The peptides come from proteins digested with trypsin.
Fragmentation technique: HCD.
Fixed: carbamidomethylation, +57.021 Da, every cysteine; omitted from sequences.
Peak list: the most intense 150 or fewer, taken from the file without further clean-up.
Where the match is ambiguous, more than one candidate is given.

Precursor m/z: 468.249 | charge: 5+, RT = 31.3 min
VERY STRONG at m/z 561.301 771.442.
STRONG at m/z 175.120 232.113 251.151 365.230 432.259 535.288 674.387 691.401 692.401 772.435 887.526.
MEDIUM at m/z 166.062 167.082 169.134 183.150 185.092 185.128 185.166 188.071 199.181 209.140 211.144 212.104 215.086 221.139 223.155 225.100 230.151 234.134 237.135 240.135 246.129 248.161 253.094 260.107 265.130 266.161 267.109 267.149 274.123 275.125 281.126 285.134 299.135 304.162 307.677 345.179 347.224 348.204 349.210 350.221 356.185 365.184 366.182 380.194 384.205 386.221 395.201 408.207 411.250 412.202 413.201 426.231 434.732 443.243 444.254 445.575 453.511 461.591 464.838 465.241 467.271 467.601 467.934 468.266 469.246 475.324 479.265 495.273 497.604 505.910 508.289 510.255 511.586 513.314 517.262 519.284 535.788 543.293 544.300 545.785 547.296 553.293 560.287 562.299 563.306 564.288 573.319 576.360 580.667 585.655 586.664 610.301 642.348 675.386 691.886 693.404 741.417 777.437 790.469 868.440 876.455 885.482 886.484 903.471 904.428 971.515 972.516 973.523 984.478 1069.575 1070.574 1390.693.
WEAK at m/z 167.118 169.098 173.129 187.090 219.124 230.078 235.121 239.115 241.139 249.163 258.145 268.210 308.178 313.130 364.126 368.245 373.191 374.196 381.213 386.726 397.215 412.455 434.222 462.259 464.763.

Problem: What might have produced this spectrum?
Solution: KVHFFTQDHKPSNPLEKER
Confidence: high

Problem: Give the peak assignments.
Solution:
167.08 → internal PS-H2O
175.12 → y1+
185.09 → internal PS
209.14 → internal VH-CO
211.14 → b2-NH3+
212.10 → internal NP
225.10 → internal DH-CO
230.15 → internal EK-CO
237.14 → internal VH
240.14 → internal EK-H2O
241.14 → internal EK-H2O iso1
253.09 → internal DH
258.15 → internal EK
266.16 → internal HK
281.13 → internal PSN-H2O
285.13 → internal HF
299.14 → internal PSN
304.16 → y2+
347.22 → b3-H2O+
348.20 → b3-NH3+
349.21 → b3-NH3+ iso1
365.23 → b3+
384.21 → internal VHF
386.22 → y6++
386.73 → y6++ iso1
432.26 → y3+
434.73 → y7-NH3++
443.24 → y7++
445.58 → y11+++
464.84 → parent-NH3^5
495.27 → b4-NH3+
535.29 → y9++
535.79 → y9++ iso1
543.29 → y4-H2O+
560.29 → y14+++
561.30 → y4+
562.30 → y4+ iso1
563.31 → y4+ iso2
642.35 → b5-NH3+
674.39 → y5+
675.39 → y5+ iso1
771.44 → y6+
868.44 → y7-NH3+
885.48 → y7+
886.48 → y7+ iso1
972.52 → y8+
973.52 → y8+ iso1
1069.58 → y9+
1070.57 → y9+ iso1

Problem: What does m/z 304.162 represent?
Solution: m/z 304.162 is y2+: the last 2 residues (ER), charge 1+.

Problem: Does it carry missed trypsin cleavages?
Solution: 2; cleavage was missed after K1 and K17.

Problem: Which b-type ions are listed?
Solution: b3.